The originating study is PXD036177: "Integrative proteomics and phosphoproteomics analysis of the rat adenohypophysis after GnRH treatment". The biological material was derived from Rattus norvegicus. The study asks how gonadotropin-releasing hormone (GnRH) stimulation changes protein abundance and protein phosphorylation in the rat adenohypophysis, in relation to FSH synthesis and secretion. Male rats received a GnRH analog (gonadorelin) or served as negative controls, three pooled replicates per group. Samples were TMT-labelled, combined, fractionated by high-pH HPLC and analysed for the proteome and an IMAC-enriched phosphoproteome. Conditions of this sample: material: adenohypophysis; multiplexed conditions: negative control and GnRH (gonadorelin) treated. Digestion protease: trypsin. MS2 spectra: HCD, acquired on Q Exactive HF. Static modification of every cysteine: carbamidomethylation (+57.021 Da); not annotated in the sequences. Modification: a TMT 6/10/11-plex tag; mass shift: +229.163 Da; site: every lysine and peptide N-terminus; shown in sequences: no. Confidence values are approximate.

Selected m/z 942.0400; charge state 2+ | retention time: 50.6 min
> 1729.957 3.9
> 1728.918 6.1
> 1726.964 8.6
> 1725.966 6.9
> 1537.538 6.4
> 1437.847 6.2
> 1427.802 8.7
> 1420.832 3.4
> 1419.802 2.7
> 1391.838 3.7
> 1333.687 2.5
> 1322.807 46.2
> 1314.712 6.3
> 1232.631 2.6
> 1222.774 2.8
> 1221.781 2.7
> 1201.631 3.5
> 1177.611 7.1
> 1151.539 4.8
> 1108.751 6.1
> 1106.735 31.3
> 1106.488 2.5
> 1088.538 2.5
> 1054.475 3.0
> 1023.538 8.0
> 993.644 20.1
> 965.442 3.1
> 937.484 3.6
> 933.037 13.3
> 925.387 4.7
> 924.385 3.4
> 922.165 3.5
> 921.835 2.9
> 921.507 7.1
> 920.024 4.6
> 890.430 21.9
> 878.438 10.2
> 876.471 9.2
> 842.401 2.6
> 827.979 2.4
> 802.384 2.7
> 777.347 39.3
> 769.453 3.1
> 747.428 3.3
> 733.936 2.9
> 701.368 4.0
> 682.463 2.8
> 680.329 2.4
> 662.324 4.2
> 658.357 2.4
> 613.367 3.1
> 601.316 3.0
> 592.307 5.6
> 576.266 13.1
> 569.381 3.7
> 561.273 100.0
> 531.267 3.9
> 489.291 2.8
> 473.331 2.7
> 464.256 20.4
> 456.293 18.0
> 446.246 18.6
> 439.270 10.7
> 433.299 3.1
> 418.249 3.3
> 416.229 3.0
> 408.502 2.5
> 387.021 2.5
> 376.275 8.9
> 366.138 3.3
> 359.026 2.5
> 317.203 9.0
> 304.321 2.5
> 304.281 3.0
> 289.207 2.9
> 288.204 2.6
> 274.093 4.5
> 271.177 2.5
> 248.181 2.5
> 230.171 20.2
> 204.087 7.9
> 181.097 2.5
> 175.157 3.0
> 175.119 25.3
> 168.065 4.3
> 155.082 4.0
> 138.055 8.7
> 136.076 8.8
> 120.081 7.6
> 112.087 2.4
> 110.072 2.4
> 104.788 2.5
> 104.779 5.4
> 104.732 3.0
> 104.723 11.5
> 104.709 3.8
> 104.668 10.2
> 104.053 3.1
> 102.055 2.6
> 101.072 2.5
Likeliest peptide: SEN(deam)TDIPTLLIPAIR
Reliability: confident, 99%
Chemical formula: C81[13C]4H144N19[15N]O27
Calculated monoisotopic mass: 1882.0614 Da
Mass error: +2.1 ppm
Explained intensity: 57%
Bonds covered: 12 of 14
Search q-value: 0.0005
Protein: Heparan sulfate proteoglycan 2 (Hspg2, F1LTJ5)
Position in protein: 2017-2031
Organism: Rattus norvegicus
Neutral mass: 1882.065 Da
Residues the ladder does not order: P7-T8, P12-A13
Peak labels: 102.06 is immonium E; 112.09 is immonium R-NH3; 175.12 is y(1); 230.17 is whole tag; 271.18 is y(2)-NH3; 288.20 is y(2); 289.21 is a(1); 317.20 is b(1); 418.25 is a(2); 439.27 is y(4)-NH3; 446.25 is b(2); 456.29 is y(4); 561.27 is b(3); 569.38 is y(5); 662.32 is b(4); 682.46 is y(6); 777.35 is b(5); 890.43 is b(6); 933.04 is precursor-H2O^2; 993.64 is y(9); 1088.54 is b(8); 1106.74 is y(10); 1201.63 is b(9); 1221.78 is y(11); 1222.77 is y(11) M+1; 1314.71 is b(10); 1322.81 is y(12); 1419.80 is y(13)-H2O; 1420.83 is y(13)-NH3; 1427.80 is b(11); 1437.85 is y(13)